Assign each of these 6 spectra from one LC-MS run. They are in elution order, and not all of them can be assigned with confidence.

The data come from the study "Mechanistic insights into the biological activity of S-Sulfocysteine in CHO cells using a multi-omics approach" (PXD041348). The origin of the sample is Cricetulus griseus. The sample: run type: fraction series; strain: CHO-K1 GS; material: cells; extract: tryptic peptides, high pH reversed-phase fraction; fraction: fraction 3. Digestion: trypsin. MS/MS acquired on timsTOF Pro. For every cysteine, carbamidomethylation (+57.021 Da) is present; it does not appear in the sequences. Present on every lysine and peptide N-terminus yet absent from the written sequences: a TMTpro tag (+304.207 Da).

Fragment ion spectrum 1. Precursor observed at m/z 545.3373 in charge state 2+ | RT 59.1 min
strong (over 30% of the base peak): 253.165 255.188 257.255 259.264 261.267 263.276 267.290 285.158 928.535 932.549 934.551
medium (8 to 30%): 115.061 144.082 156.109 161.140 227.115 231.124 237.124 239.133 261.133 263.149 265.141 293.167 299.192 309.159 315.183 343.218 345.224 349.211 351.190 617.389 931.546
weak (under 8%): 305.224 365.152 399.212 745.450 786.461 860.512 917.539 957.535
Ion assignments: y3 +GIR (345.224) | b3 +LQA (617.389) | b4 +Q (745.450)
Top candidate: LQAQGIR
Reliability: leaning
Competing matches: GALAQLGR (doubtful)
More than one peptide fits the precursor and some of the fragments.

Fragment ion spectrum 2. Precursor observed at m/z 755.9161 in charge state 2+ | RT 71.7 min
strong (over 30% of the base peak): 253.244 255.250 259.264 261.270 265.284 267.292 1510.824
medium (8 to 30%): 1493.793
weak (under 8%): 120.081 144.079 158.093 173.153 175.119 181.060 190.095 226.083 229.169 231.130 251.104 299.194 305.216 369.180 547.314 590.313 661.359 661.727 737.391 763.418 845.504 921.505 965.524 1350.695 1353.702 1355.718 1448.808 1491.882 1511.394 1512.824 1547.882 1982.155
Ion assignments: y1 +R (175.119) | y6 (737.391) | b2 +NQ (547.314) | b3 +N (661.359) | b5 +IF (921.505) | y1-NH3 (158.093) | p (1510.824) | imm. F (120.081) | cleaved tag (305.216)
Top candidate: NQNIFVSQTR
Reliability: fairly confident
Modifications: only the fixed ones
Calculated mass: 1509.8224 Da
Mass error: -3.2 ppm
Matched intensity: 32%

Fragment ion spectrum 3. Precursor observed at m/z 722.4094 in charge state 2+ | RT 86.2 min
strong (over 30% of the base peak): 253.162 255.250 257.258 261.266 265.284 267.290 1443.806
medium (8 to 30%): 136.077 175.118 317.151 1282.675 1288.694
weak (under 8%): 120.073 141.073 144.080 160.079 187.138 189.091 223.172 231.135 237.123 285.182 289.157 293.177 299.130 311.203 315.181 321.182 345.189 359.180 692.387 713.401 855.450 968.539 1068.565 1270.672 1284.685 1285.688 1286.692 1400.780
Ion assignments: y1 +R (175.118) | y10 (1068.565) | b5 (692.387) | b6 +Y (855.450) | b7 +I (968.539) | p-H2O²⁺ (713.401) | p (1443.806) | imm. Y (136.077)
Top candidate: ASAGTYISTLR
Reliability: fairly confident
Modifications: only the fixed ones
Calculated mass: 1442.8054 Da
Mass error: -0.8 ppm
Matched intensity: 30%

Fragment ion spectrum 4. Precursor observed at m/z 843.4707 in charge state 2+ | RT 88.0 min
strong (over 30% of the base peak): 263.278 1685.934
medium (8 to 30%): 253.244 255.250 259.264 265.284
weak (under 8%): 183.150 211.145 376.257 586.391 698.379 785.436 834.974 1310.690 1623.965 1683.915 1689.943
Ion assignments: y3 +SCK (698.379) | y9 (1310.690) | b1 +A (376.257) | b3 +PI (586.391) | p-NH3²⁺ (834.974) | p (1685.934)
Top candidate: APILSDSSCK
Reliability: fairly confident
Modifications: only the fixed ones
Calculated mass: 1684.9315 Da
Mass error: -2.8 ppm
Matched intensity: 44%

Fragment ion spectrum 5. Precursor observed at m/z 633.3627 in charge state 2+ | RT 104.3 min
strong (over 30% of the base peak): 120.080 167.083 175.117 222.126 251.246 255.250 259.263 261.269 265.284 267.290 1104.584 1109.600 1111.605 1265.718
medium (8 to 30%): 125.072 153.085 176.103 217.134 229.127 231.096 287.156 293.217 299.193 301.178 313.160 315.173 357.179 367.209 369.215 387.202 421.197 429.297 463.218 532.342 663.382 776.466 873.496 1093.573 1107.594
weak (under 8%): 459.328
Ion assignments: y1 +R (175.117) | b2 +VQ (532.342) | b3 +M (663.382) | b4 +L (776.466) | p (1265.718)
Top candidate: VQMLLSDR
Reliability: fairly confident
Modifications: only the fixed ones
Calculated mass: 1264.7134 Da
Mass error: -2.0 ppm
Matched intensity: 16%

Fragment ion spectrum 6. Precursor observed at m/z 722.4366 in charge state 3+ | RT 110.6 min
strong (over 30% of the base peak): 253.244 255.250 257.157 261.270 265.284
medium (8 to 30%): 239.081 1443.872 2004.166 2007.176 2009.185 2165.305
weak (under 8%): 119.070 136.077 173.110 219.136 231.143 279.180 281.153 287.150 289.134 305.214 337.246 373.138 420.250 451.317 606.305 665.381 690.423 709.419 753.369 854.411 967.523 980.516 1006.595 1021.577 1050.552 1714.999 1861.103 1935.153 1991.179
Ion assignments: y1 +K (451.317) | b3 +DGE (606.305) | b4 +F (753.369) | b5 +T (854.411) | b6 +L (967.523) | b10 (1714.999) | b7-H2O (1050.552) | p (2165.305) | cleaved tag (305.214)
Top candidate: DGEFTLTTLKK
Reliability: fairly confident
Modifications: only the fixed ones
Calculated mass: 2164.2925 Da
Mass error: -2.1 ppm
Matched intensity: 9%